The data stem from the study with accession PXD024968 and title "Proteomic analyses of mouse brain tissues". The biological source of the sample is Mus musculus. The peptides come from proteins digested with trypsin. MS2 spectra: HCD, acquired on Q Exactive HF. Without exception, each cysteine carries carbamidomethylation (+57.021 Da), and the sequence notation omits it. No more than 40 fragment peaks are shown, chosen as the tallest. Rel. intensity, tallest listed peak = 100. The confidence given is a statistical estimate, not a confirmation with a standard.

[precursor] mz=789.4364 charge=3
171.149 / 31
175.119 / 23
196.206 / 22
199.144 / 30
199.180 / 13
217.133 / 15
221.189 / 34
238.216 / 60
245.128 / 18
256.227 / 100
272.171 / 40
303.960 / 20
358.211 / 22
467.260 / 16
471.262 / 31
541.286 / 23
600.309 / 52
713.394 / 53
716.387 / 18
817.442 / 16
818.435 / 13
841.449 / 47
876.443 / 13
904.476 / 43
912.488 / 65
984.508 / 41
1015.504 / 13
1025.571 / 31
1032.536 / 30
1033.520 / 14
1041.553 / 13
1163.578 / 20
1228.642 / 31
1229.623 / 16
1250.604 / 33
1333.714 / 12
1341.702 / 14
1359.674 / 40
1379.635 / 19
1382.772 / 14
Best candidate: VGAGNLPDFLPFLLAQIEAQPR
Certainty: 99%
Lower-ranked matches: none
Chemical formula: C110H172N28O30; Monoisotopic mass: 2365.2794 Da; Explained intensity: 41%; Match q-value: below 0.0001; Protein: Cullin-associated NEDD8-dissociated protein 2 (Cand2, Q6ZQ73); Protein positions: 887-908; Order taken from the database: V1-G4, N5-L10, P11-F12, A19-Q20
Annotation:
  175.119 y1
  272.171 y2
  358.211 FLP internal
  471.262 y4
  600.309 y5
  713.394 y6
  841.449 y7
  912.488 y8
  984.508 b10
  1025.571 y9
  1041.553 y18^2
  1228.642 b12
  1341.702 b13
  1382.772 y12
Probable second peptide in the scan: VVESMQSTLDAEIR [z=2] - b2 199.144, y6 716.387, y7 817.442, y8 904.476, y9 1032.536, y11 1250.604, y12 1379.635